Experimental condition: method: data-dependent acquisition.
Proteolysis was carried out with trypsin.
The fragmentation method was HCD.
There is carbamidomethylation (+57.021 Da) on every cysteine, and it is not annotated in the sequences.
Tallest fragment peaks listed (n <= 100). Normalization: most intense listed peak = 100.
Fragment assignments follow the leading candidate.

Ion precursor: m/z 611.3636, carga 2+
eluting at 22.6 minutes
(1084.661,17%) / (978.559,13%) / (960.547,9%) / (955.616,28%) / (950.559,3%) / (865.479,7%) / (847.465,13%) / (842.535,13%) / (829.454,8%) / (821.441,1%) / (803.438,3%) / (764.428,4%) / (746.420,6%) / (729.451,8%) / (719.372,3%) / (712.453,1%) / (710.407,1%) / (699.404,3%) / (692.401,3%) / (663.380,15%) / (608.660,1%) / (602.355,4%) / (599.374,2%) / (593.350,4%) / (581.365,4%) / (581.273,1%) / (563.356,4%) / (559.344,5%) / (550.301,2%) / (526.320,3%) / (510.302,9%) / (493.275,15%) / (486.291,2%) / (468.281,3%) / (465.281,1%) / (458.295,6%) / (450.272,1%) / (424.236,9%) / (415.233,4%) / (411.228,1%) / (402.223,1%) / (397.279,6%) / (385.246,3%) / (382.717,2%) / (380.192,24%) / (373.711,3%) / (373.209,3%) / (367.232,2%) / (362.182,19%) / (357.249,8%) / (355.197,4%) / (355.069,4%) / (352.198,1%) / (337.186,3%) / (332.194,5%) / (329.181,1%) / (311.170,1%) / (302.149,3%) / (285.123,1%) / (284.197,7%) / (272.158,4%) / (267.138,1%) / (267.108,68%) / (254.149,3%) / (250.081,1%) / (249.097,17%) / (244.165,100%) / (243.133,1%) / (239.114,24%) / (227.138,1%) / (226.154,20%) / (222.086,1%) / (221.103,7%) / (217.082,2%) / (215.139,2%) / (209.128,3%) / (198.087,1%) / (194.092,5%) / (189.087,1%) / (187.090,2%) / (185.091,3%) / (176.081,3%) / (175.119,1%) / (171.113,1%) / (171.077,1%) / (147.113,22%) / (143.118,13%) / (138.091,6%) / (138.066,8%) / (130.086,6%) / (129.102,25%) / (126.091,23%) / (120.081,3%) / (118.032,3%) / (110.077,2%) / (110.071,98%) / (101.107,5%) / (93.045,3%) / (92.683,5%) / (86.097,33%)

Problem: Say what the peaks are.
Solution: 147.113 [y1], 244.165 [y2], 357.249 [y3], 458.295 [y4], 559.344 [y5], 729.451 [y6], 842.535 [y7], 955.616 [y8], 1084.661 [y9], 267.108 [b2], 380.192 [b3], 493.275 [b4], 663.380 [b5], 332.194 [b5(2+)], 764.428 [b6], 382.717 [b6(2+)], 865.479 [b7], 978.559 [b8], 129.102 [y1-H2O], 130.086 [y1-NH3], 226.154 [y2-H2O], 227.138 [y2-NH3], 249.097 [b2-H2O], 362.182 [b3-H2O], 746.420 [b6-H2O], 373.711 [b6-H2O(2+)], 847.465 [b7-H2O], 424.236 [b7-H2O(2+)], 960.547 [b8-H2O], 239.114 [a2], 352.198 [a3], 465.281 [a4], 950.559 [a8], 602.355 [precursor-H2O(2+)], 215.139 [int. TL], 243.133 [int. EI], 254.149 [int. K(+42.01)T-H2O], 272.158 [int. K(+42.01)T], 284.197 [int. IK(+42.01)], 355.197 [int. K(+42.01)TT-H2O], 367.232 [int. IK(+42.01)T-H2O], 373.209 [int. K(+42.01)TT], 385.246 [int. IK(+42.01)T], 397.279 [int. IIK(+42.01)], 486.291 [int. IK(+42.01)TT], 526.320 [int. EIIK(+42.01)], 86.097 [imm. L/I], 101.107 [imm. K], 110.071 [imm. H], 126.091 [imm. K(ac)-NH3], 143.118 [imm. K(ac)]

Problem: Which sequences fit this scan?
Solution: HEIIK(+42.01)TTLPK [fairly confident]

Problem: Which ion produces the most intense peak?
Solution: The peak at m/z 244.165 belongs to y2, i.e. the last 2 residues (PK), charge 1+.